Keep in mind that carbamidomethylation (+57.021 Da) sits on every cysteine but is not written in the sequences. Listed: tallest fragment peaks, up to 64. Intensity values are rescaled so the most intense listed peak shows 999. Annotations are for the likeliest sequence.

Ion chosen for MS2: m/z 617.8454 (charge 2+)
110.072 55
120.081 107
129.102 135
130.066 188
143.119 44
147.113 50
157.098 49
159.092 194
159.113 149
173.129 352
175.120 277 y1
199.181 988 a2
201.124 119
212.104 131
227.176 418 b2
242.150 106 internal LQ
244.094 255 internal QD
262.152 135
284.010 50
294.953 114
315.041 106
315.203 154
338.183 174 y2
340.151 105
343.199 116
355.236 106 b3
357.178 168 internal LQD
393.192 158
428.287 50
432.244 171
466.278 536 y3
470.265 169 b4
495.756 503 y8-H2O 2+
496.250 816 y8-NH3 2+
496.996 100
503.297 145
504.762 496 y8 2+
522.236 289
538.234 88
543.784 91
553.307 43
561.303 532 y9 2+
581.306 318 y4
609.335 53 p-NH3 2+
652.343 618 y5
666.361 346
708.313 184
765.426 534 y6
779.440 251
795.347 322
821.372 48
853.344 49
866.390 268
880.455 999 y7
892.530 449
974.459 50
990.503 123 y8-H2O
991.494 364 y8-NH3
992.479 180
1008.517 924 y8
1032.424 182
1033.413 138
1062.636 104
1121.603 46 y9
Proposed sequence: LLQDLADKYR (99%)
Molecular formula: C55H91N15O17
Monoisotopic mass: 1233.6717 Da
Protein's organism: Homo sapiens
Observed mass: 1233.676 Da

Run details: Species: Homo sapiens. Peptide fragmentation: HCD.